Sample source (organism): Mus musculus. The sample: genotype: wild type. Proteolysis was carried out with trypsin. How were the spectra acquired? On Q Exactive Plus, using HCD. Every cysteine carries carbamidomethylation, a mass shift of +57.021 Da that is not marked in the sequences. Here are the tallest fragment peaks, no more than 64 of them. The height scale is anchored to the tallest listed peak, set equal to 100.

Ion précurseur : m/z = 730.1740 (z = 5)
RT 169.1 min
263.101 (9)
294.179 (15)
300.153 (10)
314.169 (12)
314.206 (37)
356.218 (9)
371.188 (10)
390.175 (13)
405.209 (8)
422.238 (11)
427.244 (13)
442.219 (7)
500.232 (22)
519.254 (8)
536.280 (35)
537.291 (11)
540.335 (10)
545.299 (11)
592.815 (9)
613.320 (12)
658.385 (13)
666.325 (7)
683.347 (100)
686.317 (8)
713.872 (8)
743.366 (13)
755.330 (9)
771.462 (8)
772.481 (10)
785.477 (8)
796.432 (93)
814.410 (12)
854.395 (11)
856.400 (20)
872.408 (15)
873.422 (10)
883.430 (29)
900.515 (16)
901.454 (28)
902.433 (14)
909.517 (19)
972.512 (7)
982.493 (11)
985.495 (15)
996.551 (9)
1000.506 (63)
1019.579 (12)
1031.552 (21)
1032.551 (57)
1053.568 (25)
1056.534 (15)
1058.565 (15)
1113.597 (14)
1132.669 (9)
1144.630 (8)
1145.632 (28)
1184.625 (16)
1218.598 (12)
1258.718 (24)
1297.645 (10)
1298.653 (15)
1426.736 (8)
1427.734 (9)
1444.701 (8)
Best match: KPPTFGDASVIALELLNSGYEFDEGSIIFNQFK 0.99
Modified residues: none
Precursor mass error: +2.6 ppm
Intensity explained: 57%
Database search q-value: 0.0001
Source protein: ATP synthase F(1) complex subunit gamma, mitochondrial (Atp5f1c, Q91VR2)
Protein's organism: Mus musculus
Measured neutral mass: 3645.834 Da
Order not fixed by the main ion series: K1-D7, S9-V10, L13-E14, L15-E21, D23-E24, F32-K33
Explained peaks:
m/z 683.347: y5
m/z 796.432: y6
m/z 1000.506: b10
m/z 314.206: internal-SII
m/z 536.280: y4
m/z 883.430: b9-H2O
m/z 1053.568: y9
m/z 909.517: y7
m/z 1184.625: b12
m/z 294.179: y2
m/z 1298.653: y11 iso1
m/z 1113.597: b11
m/z 743.366: b7
m/z 390.175: internal-FNQ
m/z 814.410: b8
m/z 314.169: internal-ALE
m/z 982.493: b10-H2O
m/z 422.238: y3
m/z 1297.645: y11
m/z 263.101: internal-FD
m/z 996.551: y8
m/z 356.218: internal-LEL
m/z 592.815: b12++
m/z 1427.734: b14 iso1
m/z 713.872: b14++
m/z 405.209: y3-NH3
m/z 1426.736: b14
m/z 1444.701: y12
m/z 519.254: y4-NH3
m/z 972.512: a10
m/z 442.219: b9-H2O++
m/z 666.325: y5-NH3